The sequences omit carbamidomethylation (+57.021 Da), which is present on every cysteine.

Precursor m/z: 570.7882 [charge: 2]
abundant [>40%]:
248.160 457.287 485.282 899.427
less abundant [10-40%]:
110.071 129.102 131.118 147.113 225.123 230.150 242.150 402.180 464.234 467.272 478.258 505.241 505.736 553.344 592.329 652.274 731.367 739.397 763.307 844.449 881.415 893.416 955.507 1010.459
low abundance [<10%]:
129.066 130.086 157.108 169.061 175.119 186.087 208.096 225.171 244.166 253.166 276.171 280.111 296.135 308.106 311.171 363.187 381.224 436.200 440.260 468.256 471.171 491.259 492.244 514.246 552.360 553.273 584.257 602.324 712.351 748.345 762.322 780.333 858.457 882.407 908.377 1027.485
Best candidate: IQCFKTDTK - 99%
PTMs: only the fixed ones
Formula: C49H81N13O16S
Monoisotopic mass: 1139.5645 Da
Intensity explained: 49%
Backbone bonds with an ion: 8 of 8
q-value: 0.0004
Protein: Peptidyl-glycine alpha-amidating monooxygenase (PAM, P19021)
Measured neutral mass: 1139.562 Da
Peak assignments: 899.43 -> y7 | 248.16 -> y2 | 129.10 -> y1-H2O | 242.15 -> b2 | 505.24 -> y8-H2O++ | 505.74 -> y8-NH3++ | 893.42 -> b7 | 739.40 -> y6 | 147.11 -> y1 | 464.23 -> y4 | 1010.46 -> y8-NH3 | 592.33 -> y5 | 402.18 -> b3 | 225.12 -> b2-NH3 | 230.15 -> y2-H2O | 881.42 -> y7-H2O | 130.09 -> y1-NH3 | 882.41 -> y7-NH3 | 1027.49 -> y8 | 280.11 -> internal CF-CO | 308.11 -> internal CF | 514.25 -> y8++ | 276.17 -> internal FK | 363.19 -> y3 | 492.24 -> internal FKTD | 436.20 -> internal CFK

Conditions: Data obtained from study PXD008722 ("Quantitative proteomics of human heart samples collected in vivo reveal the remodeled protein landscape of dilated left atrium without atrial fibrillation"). The sample was taken from Homo sapiens. Experimental condition: material: right atrium biopsy; clinical group: mitral valve regurgitation; fraction: 6. The proteins had been digested by trypsin. Instrument = Q Exactive; fragmentation = HCD.